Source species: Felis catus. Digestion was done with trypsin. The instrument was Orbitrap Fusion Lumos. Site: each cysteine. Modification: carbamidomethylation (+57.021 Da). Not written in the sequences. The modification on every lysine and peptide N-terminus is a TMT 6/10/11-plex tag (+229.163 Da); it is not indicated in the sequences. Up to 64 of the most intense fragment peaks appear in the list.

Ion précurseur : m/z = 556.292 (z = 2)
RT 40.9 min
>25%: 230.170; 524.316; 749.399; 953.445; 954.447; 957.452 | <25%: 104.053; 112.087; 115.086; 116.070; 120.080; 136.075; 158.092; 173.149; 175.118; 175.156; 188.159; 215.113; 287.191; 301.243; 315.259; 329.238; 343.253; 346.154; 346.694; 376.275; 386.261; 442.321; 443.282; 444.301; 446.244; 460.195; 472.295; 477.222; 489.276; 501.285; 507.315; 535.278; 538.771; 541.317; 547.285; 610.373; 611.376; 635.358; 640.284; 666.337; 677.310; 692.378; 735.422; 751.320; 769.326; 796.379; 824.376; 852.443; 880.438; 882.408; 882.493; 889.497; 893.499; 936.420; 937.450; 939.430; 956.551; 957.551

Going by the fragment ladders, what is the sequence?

Taking the precursor at m/z 556.292 with its charge of 2+, we get a neutral mass of 1110.569 Da.

y ions, from the C-terminus, starting at water plus a proton (19.018):
y1 175.118: +156.100 = R
y? 477.222: +302.104 = unidentified residues
y? 640.284: +163.062 = Y
y? 769.326: +129.042 = E
From the last y ion to the whole peptide (MH+): 342.25 = L/I with the terminal +229.16

Here is the b series, read from the N-terminus and starting from a proton (1.007):
b1 343.253: +342.246 = L/I with the terminal +229.16
b2 472.295: +129.042 = E
b3 635.358: +163.063 = Y
b4 692.378: +57.020 = G
b5 749.399: +57.021 = G
b6 880.438: +131.039 = M
The gap from the last b ion to the whole peptide (MH+, less water) is 213.13, which corresponds to a gap, perhaps G + R, or N + V

Between the cleavages of b 880.438 and y 175.118, by the precursor mass: 57.03 = G

Peptide: IEYGGMGR | calculated mass: 1110.569 Da. The steps do not tell L from I, so the letters chosen there are not shown by the ladders.

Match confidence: secure
Matched peaks: 104.053 = immonium M, 112.087 = immonium R-NH3, 136.075 = immonium Y, 158.092 = y1-NH3, 175.118 = y1, 215.113 = y2-NH3, 230.170 = intact tag, 315.259 = a1, 343.253 = b1, 346.154 = y3-NH3, 444.301 = a2, 460.195 = y5-NH3, 472.295 = b2, 477.222 = y5, 547.285 = prec-H2O(2+), 635.358 = b3, 640.284 = y6, 692.378 = b4, 749.399 = b5, 751.320 = y7-H2O, 769.326 = y7, 852.443 = a6, 880.438 = b6